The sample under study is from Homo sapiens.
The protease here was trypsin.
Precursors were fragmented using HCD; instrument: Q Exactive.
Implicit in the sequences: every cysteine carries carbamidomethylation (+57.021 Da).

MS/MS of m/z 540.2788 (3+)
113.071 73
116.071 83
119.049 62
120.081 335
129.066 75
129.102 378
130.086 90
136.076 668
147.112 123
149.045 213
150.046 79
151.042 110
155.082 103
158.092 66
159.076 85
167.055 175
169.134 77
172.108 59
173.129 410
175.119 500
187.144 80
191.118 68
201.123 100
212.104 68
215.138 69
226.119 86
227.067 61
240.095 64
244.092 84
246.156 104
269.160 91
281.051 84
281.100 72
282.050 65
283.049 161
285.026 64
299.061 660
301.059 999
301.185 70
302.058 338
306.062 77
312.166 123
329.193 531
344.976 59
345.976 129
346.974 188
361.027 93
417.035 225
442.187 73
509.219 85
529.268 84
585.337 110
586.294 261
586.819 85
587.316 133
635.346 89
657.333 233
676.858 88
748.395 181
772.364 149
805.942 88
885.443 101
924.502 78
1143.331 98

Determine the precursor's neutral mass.
1617.815 Da = 3 × (m/z − 1.00728).

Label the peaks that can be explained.
imm(Y) 136.076, y3 329.193, y1 175.119, b3-H2O++ 120.081, y6 586.294, y7 657.333, b8 748.395, y8 772.364, y3-NH3 312.166, b7 585.337, int(DAG) 244.092, y5 529.268, y1-NH3 158.092

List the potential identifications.
#1 KAGLSAGYVDAGAEPGR - 0.99

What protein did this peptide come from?
Lysophospholipid acyltransferase LPCAT4 (LPCAT4, Q643R3), residues 335 to 351.